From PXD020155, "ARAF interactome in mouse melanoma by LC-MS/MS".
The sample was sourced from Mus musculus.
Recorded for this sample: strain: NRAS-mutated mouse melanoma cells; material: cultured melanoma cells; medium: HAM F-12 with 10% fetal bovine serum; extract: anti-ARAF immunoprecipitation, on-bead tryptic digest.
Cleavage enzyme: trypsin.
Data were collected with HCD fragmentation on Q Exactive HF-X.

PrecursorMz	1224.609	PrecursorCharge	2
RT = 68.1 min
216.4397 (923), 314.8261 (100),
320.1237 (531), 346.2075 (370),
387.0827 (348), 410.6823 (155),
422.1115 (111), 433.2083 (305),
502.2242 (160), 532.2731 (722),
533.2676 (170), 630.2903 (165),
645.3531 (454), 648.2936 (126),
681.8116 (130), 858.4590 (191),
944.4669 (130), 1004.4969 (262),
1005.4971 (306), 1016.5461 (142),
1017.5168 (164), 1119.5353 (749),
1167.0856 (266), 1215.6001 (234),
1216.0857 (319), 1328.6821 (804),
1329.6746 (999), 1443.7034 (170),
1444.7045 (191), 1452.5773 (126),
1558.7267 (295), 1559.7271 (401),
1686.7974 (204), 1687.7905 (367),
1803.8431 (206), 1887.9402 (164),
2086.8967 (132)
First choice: GVFEVIVDQSACVPQESVEERK - 60%
Annotation:
532.27 b5
645.35 b6
1216.09 parent-NH3^2
1005.50 y8 isotope
433.21 b4
1004.50 y8
1215.60 parent-H2O^2
1803.84 y16
1444.70 b14